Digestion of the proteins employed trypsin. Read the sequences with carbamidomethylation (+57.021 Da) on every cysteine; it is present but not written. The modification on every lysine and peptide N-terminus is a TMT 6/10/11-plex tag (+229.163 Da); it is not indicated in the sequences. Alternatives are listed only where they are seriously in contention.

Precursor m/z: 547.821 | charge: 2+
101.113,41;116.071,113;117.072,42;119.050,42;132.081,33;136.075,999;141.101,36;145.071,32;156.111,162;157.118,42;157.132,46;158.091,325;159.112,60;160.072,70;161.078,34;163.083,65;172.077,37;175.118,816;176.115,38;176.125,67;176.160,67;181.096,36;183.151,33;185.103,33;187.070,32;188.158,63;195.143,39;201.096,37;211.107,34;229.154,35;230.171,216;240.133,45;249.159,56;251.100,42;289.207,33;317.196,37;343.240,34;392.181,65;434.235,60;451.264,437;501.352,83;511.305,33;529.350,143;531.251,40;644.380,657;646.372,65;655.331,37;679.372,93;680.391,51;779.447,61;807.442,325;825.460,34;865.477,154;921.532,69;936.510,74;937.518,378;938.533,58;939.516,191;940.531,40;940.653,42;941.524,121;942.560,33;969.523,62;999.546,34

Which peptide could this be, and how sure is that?
SVLDYLR - strong, 95%

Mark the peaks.
imm(Y) at 136.075, y1+ at 175.118, b4+ at 644.380, y3+ at 451.264, y1-NH3+ at 158.091, b5+ at 807.442, b3+ at 529.350, y5+ at 679.372, a3+ at 501.352, int LDY at 392.181, a5+ at 779.447, y3-NH3+ at 434.235, b1+ at 317.196, a1+ at 289.207

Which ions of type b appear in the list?
b1, b3, b4 and b5.